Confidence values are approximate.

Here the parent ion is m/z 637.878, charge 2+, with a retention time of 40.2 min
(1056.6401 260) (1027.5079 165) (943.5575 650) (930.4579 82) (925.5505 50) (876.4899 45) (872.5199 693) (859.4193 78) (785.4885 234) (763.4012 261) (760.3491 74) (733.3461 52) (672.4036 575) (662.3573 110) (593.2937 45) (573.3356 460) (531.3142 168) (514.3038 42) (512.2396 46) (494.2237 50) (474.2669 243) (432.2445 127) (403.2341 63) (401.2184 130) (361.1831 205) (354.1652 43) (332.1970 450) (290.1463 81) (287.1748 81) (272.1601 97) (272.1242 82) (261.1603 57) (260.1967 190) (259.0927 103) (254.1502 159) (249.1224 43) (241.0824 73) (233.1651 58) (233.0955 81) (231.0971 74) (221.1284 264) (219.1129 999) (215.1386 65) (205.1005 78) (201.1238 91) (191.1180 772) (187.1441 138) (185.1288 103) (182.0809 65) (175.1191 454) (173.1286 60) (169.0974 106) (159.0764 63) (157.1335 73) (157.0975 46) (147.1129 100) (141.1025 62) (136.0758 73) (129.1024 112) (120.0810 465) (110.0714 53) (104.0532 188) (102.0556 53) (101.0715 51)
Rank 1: AFLASLVVLADR (0.99)
PTMs: none; Molecular formula: C59H99N15O16; Bonds covered: 10 of 11; Observed mass: 1273.741 Da; Order not shown by the fragments: A1-F2
Assignments:
120.0810,imm F
157.1335,int LA-CO
159.0764,int AS
173.1286,int SL-CO
175.1191,y1
185.1288,int LA
191.1180,a2
201.1238,int SL
219.1129,b2
233.1651,int FL-CO
254.1502,int LAS-H2O
261.1603,int FL
272.1601,int LAS
290.1463,y2
332.1970,b3
361.1831,y3
403.2341,b4
474.2669,y4
573.3356,y5
672.4036,y6
785.4885,y7
872.5199,y8
925.5505,y9-H2O
943.5575,y9
1056.6401,y10

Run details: Protein digestion was performed with trypsin. Peptides were fragmented with HCD and the spectra were recorded on Q Exactive.